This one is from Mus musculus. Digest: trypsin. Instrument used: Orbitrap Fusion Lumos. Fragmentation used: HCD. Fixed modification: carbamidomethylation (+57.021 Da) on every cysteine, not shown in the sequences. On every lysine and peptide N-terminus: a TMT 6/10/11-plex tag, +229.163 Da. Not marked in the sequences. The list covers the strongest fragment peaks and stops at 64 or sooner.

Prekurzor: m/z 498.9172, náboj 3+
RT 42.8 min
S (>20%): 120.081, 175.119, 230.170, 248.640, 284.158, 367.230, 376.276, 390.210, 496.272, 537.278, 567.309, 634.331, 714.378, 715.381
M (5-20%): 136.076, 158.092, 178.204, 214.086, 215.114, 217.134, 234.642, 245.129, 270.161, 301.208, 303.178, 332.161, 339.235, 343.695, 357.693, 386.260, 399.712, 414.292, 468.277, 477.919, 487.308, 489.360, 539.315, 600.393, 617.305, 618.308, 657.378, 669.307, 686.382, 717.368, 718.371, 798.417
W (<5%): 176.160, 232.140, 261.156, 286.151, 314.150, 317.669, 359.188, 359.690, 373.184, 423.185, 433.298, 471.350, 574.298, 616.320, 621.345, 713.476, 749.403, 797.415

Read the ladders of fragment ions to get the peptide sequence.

The neutral mass is 1493.730 Da for the 3+ precursor at m/z 498.9172.

y series read C-terminus first; origin at water plus a proton (19.018):
y1 175.119: +156.101 = R
y2 232.140: +57.021 = G
y3 303.178: +71.038 = A
y4 390.210: +87.032 = S
y5 537.278: +147.068 = F
y6 634.331: +97.053 = P
From the last y ion to the intact peptide (MH+): 860.41 = a gap of unknown composition

b series read N-terminus first; origin at a proton (1.007):
b1 367.230: +366.223 = H with the terminal +229.16
b2 496.272: +129.042 = E
b3 567.309: +71.037 = A
b4 714.378: +147.069 = F

From b 714.378, y 634.331 and the neutral mass: 147.04 = M(+15.99)

Match: HEAFM[+15.9949]PFSAGR, calculated mass 1493.729 Da.

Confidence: 0.99
Ions assigned:
* 120.08 = immonium F
* 158.09 = y1-NH3
* 175.12 = y1
* 215.11 = y2-NH3
* 217.13 = int(PF-CO)
* 230.17 = tag ion
* 232.14 = y2
* 245.13 = int(PF)
* 248.64 = b2++
* 284.16 = b3++
* 286.15 = y3-NH3
* 303.18 = y3
* 314.15 = int(PFS-H2O)
* 317.67 = y6++
* 332.16 = int(PFS)
* 339.24 = a1
* 357.69 = b4++
* 367.23 = b1
* 373.18 = y4-NH3
* 390.21 = y4
* 468.28 = a2
* 496.27 = b2
* 537.28 = y5
* 539.32 = a3
* 567.31 = b3
* 616.32 = y6-H2O
* 617.31 = y6-NH3
* 634.33 = y6
* 686.38 = a4
* 714.38 = b4
* 717.37 = y7-CH4SO
* 797.42 = b5-CH4SO